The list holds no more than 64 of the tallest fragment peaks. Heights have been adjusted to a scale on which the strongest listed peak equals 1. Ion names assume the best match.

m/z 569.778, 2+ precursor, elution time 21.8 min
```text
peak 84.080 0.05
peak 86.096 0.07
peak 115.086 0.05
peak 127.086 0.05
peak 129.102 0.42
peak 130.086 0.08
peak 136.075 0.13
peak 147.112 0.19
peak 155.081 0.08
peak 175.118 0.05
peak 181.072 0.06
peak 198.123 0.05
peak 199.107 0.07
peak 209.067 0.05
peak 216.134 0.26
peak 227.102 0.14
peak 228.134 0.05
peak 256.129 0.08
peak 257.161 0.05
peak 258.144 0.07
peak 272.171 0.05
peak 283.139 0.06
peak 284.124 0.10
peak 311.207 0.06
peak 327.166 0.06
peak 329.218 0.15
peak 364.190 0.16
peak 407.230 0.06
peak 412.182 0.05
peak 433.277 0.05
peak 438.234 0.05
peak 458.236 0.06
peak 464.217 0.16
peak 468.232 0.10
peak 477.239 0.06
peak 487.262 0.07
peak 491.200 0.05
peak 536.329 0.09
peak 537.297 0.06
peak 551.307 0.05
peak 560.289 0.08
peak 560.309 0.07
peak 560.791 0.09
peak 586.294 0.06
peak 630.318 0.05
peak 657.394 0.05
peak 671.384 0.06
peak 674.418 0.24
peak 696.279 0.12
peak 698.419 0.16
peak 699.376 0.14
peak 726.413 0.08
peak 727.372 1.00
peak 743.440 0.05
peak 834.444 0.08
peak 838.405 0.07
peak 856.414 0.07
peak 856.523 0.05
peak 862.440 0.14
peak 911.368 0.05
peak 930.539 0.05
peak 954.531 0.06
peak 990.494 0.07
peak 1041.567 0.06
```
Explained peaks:
* 175.118 = y1
* 272.171 = y2
* 487.262 = y4
* 630.318 = y5
* 727.372 = y6
* 364.190 = y6++
* 856.414 = y7
* 477.239 = y8++
* 283.139 = b4
* 412.182 = b5
* 838.405 = y7-H2O
* 468.232 = y8-H2O++
* 284.124 = internal GPE
Best candidate: AGGPEPE[Methyl]TNPR - 90%
Modifications: methylation on E7
Theoretical neutral mass: 1137.5415 Da
Backbone bonds with an ion: 7 of 10
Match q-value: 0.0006
Measured neutral mass: 1137.541 Da

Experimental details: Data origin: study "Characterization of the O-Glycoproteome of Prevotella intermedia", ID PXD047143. Sample origin: Prevotella intermedia ATCC 25611 = DSM 20706. Recorded for this sample: strain: ATCC 25611. Digested with trypsin. For these measurements the instrument was Orbitrap Fusion Lumos.